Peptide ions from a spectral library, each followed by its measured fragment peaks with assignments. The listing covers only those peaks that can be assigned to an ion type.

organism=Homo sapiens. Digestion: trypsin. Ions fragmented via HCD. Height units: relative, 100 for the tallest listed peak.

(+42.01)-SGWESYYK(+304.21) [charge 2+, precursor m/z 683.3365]
136.08 13 Y immonium
159.09 100 W immonium
169.06 6 b2-H2O
216.11 17 int(GW-CO)
244.11 27 int(GW)
305.22 6 tag ion
316.13 4 int(WE)
345.16 26 a3
355.14 7 b3-H2O
373.15 24 b3
451.32 36 y1
484.18 4 b4-H2O
502.19 5 b4
571.21 3 b5-H2O
614.38 47 y2
777.45 12 y3
864.48 16 y4
975.51 2 y5-H2O
993.52 6 y5
Confidence: 0.99

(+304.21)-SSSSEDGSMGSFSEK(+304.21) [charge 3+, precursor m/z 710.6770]
120.08 69 F immonium
145.06 9 int(GS)
199.07 8 int(SE-H2O)
207.11 17 int(SF-CO)
217.08 7 int(SE)
235.11 7 int(SF)
258.09 8 int(GSM-H2O)
276.10 6 int(GSM)
305.22 9 tag ion
392.25 12 b1
451.32 64 y1
479.28 13 b2
548.30 9 b3-H2O
562.35 8 y2-H2O
566.31 29 b3
580.36 44 y2
635.33 16 b4-H2O
649.39 7 y3-H2O
653.34 30 b4
667.40 100 y3
782.39 36 b5
814.46 26 y4
897.41 31 b6
901.50 12 y5
940.50 7 y6-H2O
954.43 30 b7
958.52 25 y6
1013.47 15 a8
1023.45 57 b8-H2O
1041.47 50 b8
1298.55 10 b11-H2O
Confidence: 0.99